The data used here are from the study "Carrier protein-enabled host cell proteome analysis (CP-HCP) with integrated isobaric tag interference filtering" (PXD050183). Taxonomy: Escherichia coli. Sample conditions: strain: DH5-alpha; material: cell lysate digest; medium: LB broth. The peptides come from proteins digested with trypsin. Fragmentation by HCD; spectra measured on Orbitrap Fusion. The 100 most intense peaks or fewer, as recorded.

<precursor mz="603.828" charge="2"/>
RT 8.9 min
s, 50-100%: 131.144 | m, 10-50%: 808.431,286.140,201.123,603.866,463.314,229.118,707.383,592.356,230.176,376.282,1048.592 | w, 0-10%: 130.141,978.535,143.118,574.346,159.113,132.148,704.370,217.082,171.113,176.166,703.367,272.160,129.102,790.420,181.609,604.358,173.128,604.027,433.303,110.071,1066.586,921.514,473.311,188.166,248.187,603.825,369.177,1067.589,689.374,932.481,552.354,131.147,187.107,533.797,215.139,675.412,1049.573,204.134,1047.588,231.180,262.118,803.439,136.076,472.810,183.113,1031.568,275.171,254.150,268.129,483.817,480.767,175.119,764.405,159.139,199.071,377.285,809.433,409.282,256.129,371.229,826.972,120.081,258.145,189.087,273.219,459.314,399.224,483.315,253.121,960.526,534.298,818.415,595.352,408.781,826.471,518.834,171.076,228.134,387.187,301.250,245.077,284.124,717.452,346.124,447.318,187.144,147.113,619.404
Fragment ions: [(130.141, "tag reporter"), (131.144, "tag reporter"), (131.147, "tag reporter"), (132.148, "tag reporter 13C"), (143.118, "int. LG-CO"), (171.113, "int. LG"), (187.144, "int. LT-CO"), (189.087, "int. TD-CO"), (199.071, "int. TD-H2O"), (201.123, "a2"), (215.139, "int. LT"), (217.082, "int. TD"), (229.118, "b2"), (245.077, "int. DE"), (254.150, "int. GLT-H2O"), (258.145, "a3"), (268.129, "b3-H2O"), (272.160, "int. GLT"), (286.140, "b3"), (346.124, "int. TDE"), (371.229, "a4"), (376.282, "y1"), (377.285, "y1 13C"), (387.187, "int. GLTD"), (399.224, "b4"), (463.314, "y2"), (480.767, "y7-H2O 2+"), (574.346, "y3-H2O"), (592.356, "y3"), (603.825, "prec 2+"), (689.374, "y4-H2O"), (707.383, "y4"), (790.420, "y5-H2O"), (808.431, "y5"), (809.433, "y5 13C"), (921.514, "y6"), (960.526, "y7-H2O"), (978.535, "y7")]
Sequences that fit:
  DLGLTDESK[TMT6plex] - 99%
Monoisotopic mass: 1205.6342 Da | Share of listed intensity explained: 70% | Observed mass: 1205.641 Da | Order taken from the database: D1-L2